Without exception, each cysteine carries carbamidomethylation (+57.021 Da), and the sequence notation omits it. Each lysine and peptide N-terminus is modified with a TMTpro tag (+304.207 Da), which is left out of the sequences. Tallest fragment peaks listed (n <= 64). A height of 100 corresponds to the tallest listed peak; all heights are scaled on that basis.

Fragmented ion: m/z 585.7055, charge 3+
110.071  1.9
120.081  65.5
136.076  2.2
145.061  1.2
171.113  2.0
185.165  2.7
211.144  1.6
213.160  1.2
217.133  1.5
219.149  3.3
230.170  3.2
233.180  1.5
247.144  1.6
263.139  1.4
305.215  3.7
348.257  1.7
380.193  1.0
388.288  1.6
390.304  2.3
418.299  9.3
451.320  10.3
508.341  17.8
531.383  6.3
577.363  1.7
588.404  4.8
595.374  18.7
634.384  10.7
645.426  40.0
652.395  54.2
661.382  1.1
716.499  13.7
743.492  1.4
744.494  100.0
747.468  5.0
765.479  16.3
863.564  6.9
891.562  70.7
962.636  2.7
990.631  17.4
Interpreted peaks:
mz,ion
120.08,immonium F
145.06,internal GS
171.11,internal LG
185.17,internal VI-CO
213.16,internal VI
219.15,internal VF-CO
247.14,internal VF
305.22,cleaved tag
390.30,a(1)
418.30,b(1)
451.32,y(1)
508.34,y(2)
531.38,b(2)
577.36,y(3)-H2O
588.40,b(3)
595.37,y(3)
634.38,y(4)-H2O
645.43,b(4)
652.40,y(4)
716.50,a(5)
744.49,b(5)
747.47,y(5)-H2O
765.48,y(5)
863.56,a(6)
891.56,b(6)
962.64,a(7)
990.63,b(7)
Best hit: ILGGVFVIGSGK [very high]
Modified residues: only the fixed ones
Chemical formula: C70[13C]14H141N15[15N]4O20
Monoisotopic mass: 1754.0951 Da
Matched intensity: 96%
Bonds covered: 11 of 11
Precursor neutral mass: 1754.095 Da
Peptide ends: one end was not made by the enzyme

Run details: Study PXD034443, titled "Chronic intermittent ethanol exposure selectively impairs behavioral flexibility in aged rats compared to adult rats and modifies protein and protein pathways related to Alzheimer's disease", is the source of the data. Sampled organism(s): Rattus norvegicus. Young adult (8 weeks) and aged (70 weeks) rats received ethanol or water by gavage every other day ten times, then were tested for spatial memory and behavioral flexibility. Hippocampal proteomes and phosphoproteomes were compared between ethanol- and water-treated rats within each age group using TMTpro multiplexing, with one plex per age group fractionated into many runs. Recorded for this sample: material: hippocampus; time: young adult (8 weeks old at start); tmt mix: ethanol gavage and water gavage rats; fraction: 6. Cleaved with trypsin. The instrument used was Q Exactive HF.